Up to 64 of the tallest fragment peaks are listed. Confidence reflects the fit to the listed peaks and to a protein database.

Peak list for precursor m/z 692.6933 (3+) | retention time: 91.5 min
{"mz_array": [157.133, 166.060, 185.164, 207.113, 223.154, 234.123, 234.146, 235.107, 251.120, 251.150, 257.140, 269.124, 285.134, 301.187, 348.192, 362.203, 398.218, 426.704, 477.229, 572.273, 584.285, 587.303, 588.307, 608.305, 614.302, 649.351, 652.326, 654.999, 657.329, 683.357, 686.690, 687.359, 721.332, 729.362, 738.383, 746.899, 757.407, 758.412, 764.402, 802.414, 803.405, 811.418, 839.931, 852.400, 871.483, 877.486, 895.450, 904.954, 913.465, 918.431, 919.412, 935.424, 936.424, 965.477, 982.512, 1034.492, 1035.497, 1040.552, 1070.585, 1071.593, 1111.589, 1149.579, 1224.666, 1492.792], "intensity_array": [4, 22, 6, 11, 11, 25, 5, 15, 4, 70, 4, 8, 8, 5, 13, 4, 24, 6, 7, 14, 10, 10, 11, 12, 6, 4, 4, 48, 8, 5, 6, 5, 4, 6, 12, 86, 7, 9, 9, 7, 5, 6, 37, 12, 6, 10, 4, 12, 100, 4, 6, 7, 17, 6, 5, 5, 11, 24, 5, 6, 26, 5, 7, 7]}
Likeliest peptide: IHFGEPGNLAYLRPNYSK
Match probability: 0.80
Next best: LHFGEPGNLAYLRPNYSK (confidence 0.20)
Interpreted peaks (first sequence): 207.11: int. AY-CO; 223.15: a2; 234.15: y2; 235.11: int. AY; 251.15: b2; 257.14: int. HF-CO; 269.12: int. PGN; 285.13: int. HF; 348.19: int. LAY; 398.22: b3; 426.70: b8²⁺; 584.29: b5; 608.31: y5; 655.00: y17³⁺; 686.69: parent-H2O³⁺; 738.38: y13-NH3²⁺; 746.90: y13²⁺; 764.40: y6; 802.41: y14-H2O²⁺; 811.42: y14²⁺; 839.93: y15²⁺; 852.40: b8; 877.49: y7; 904.95: y16-NH3²⁺; 913.47: y16²⁺; 965.48: b9; 1040.55: y8; 1111.59: y9; 1224.67: y10; 1492.79: y13

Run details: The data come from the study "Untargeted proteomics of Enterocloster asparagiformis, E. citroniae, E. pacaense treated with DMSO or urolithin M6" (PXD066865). Sample conditions: material: cell lysate; treatment: vehicle (DMSO); time: 4 h. The proteins underwent trypsin digestion. Instrument used: Orbitrap Fusion.